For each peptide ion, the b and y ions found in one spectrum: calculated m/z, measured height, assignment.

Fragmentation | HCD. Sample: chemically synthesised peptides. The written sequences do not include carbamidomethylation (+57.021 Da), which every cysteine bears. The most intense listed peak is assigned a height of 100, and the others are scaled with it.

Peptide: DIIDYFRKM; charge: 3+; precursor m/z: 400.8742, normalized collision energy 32
229.118;23 (b2)
372.697;19 (y5^2)
430.210;19 (y6^2)
486.752;14 (y7^2)
581.323;41 (y4)
744.386;57 (y5)
859.413;100 (y6)

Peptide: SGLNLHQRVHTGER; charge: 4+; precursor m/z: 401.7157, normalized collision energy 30
145.061;20 (b2)
175.119;40 (y1)
258.145;5 (b3)
300.148;4 (y5^2)
304.162;3 (y2)
361.183;12 (y3)
373.864;35 (y9^3)
411.558;17 (y10^3)
415.227;9 (b11^3)
427.733;14 (y7^2)
434.234;3 (b12^3)
449.573;43 (y11^3)
453.749;2 (b8^2)
462.231;22 (y4)
487.267;30 (y12^3)
491.762;64 (y8^2)
506.275;50 (y13^3)
560.292;100 (y9^2)
599.290;12 (y5)
616.834;40 (y10^2)
622.331;5 (b6)
622.336;5 (b11^2)
673.855;79 (y11^2)
698.358;4 (y6)
854.459;1 (y7)

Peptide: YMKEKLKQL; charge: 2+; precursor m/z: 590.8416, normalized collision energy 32
132.102;10 (y1)
260.160;17 (y2)
295.111;15 (b2)
388.255;30 (y3)
443.790;47 (y7^2)
461.265;17 (b7^2)
509.310;36 (y8^2)
525.294;52 (b8^2)
552.249;24 (b4)
629.434;23 (y5)
680.344;9 (b5)
758.477;50 (y6)
793.428;28 (b6)
886.572;100 (y7)
921.523;17 (b7)
1017.612;9 (y8)

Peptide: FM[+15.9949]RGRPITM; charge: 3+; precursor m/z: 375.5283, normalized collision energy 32
150.058;100 (y1)
251.106;17 (y2)
332.671;14 (b5^2)
381.197;19 (b6^2)
415.737;14 (y7^2)
437.739;52 (b7^2)
488.263;17 (b8^2)
489.255;6 (y8^2)

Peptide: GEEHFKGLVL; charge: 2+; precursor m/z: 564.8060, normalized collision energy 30
132.102;19 (y1)
187.071;19 (b2)
231.170;39 (y2)
316.114;3 (b3)
364.672;3 (b6^2)
393.182;3 (b7^2)
401.276;1 (y4)
407.253;21 (y7^2)
449.725;44 (b8^2)
453.173;23 (b4)
471.774;20 (y8^2)
499.259;100 (b9^2)
529.371;11 (y5)
536.295;3 (y9^2)
600.241;20 (b5)
676.439;19 (y6)
728.336;18 (b6)
785.358;19 (b7)
813.498;13 (y7)
898.442;70 (b8)
942.541;5 (y8)
997.510;18 (b9)

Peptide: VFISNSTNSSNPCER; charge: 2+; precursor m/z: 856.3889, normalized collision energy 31
175.119;19 (y1)
247.144;100 (b2)
360.228;9 (b3)
447.260;3 (b4)
464.192;4 (y3)
561.245;78 (y4)
675.288;16 (y5)
762.320;22 (y6)
849.352;33 (y7)
963.395;38 (y8)
1064.443;34 (y9)
1151.475;45 (y10)
1265.517;34 (y11)
1352.550;74 (y12)
1465.634;20 (y13)

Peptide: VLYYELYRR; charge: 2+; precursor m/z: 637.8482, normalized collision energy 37
175.119;100 (y1)
213.160;89 (b2)
304.187;20 (y4^2)
368.709;6 (y5^2)
376.223;19 (b3)
450.240;20 (y6^2)
494.283;9 (y3)
531.772;70 (y7^2)
539.286;3 (b4)
588.314;60 (y8^2)
607.367;18 (y4)
668.329;4 (b5)
736.410;16 (y5)
781.413;2 (b6)
899.473;24 (y6)
944.476;1 (b7)
1062.537;25 (y7)
1100.578;9 (b8)
1175.621;5 (y8)

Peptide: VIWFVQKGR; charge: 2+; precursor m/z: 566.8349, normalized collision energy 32
175.119;5 (y1)
213.160;21 (b2)
232.140;7 (y2)
294.185;2 (y5^2)
360.235;7 (y3)
367.719;8 (y6^2)
399.239;12 (b3)
460.759;85 (y7^2)
488.294;22 (y4)
517.301;20 (y8^2)
546.307;5 (b4)
587.362;45 (y5)
645.376;1 (b5)
734.431;62 (y6)
920.510;100 (y7)
958.551;1 (b8)
1033.594;4 (y8)

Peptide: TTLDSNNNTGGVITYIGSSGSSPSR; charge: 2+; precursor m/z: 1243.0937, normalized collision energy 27
175.119;4 (y1)
203.103;3 (b2)
262.151;1 (y2)
359.204;25 (y3)
431.214;4 (b4)
446.236;15 (y4)
518.246;2 (b5)
533.268;5 (y5)
590.289;16 (y6)
632.289;3 (b6)
656.331;1 (y13^2)
677.321;16 (y7)
746.332;5 (b7)
764.353;14 (y8)
821.375;100 (y9)
860.374;6 (b8)
934.459;40 (y10)
961.422;8 (b9)
1018.444;2 (b10)
1027.990;2 (y21^2)
1075.465;3 (b11)
1085.504;2 (y22^2)
1097.522;32 (y11)
1142.046;2 (y23^2)
1174.533;9 (b12)
1198.570;57 (y12)
1287.618;7 (b13)
1311.654;36 (y13)
1388.665;4 (b14)
1410.722;5 (y14)
1467.744;9 (y15)
1524.765;21 (y16)
1551.729;3 (b15)
1625.813;9 (y17)
1664.813;4 (b16)
1721.834;1 (b17)
1739.856;5 (y18)
1853.899;3 (y19)
1967.942;1 (y20)